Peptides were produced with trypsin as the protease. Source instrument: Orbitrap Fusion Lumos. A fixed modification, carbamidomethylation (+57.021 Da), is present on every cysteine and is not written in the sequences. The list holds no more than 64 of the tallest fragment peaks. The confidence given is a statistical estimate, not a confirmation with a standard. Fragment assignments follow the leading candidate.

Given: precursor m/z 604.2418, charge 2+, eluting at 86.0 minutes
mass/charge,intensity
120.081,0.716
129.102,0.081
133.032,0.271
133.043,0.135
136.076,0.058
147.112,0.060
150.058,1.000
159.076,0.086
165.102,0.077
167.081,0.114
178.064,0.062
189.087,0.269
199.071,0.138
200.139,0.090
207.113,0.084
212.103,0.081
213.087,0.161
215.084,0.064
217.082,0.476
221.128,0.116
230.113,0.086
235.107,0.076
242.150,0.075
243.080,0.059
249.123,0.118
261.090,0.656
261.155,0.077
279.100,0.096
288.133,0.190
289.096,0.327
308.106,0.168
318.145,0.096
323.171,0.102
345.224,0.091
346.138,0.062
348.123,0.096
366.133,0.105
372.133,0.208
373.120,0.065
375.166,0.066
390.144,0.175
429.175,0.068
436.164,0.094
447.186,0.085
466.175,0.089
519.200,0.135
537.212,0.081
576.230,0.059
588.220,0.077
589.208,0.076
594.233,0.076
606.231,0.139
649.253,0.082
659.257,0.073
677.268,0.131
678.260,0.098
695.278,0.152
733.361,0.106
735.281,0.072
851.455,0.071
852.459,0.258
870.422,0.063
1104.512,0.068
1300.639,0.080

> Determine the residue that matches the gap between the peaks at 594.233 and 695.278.
The residue mass of threonine (T) is 101.048, which matches the gap of 101.045.

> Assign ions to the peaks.
m/z 120.081: imm. F
m/z 133.043: imm. C(cam)
m/z 150.058: y1
m/z 159.076: b2
m/z 261.090: y2-H2O
m/z 279.100: y2
m/z 288.133: b3-H2O
m/z 348.123: y3-H2O
m/z 366.133: y3
m/z 372.133: internal CQT-H2O
m/z 390.144: internal CQT
m/z 436.164: internal FCQ
m/z 466.175: b4
m/z 537.212: internal FCQT
m/z 594.233: b5
m/z 677.268: b6-H2O
m/z 678.260: b6-NH3
m/z 695.278: b6

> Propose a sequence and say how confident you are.
ASFCQTFSEM (prob. 99%)

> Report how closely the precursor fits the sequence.
Calculated m/z 604.2415 implies an error of +0.4 ppm.

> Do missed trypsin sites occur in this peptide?
Zero missed sites.

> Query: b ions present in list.
b2, b4, b5 and b6.